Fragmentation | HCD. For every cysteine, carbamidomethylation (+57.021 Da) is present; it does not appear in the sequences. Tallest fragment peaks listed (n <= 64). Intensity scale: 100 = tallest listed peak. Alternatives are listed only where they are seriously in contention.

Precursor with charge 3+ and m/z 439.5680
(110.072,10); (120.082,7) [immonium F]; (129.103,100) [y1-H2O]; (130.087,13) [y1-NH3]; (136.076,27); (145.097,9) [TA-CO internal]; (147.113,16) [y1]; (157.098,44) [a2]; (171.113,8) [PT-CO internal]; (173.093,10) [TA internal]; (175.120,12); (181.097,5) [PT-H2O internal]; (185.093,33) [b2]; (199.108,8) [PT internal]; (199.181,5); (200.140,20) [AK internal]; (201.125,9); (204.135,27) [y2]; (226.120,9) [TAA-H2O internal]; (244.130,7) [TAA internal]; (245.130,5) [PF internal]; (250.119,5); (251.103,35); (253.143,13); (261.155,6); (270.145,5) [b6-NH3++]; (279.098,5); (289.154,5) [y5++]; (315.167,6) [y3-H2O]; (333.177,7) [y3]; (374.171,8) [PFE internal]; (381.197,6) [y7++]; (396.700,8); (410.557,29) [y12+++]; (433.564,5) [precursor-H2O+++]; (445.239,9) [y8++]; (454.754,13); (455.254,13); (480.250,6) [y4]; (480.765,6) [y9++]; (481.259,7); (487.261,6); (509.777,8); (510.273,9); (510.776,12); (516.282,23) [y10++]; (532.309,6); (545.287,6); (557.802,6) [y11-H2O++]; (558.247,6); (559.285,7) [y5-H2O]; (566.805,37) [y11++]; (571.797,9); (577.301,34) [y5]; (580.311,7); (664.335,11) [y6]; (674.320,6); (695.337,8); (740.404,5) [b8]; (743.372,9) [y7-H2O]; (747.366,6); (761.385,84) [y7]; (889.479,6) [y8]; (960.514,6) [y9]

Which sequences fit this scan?
SPTAAKPSPFEGK
Match confidence: 99%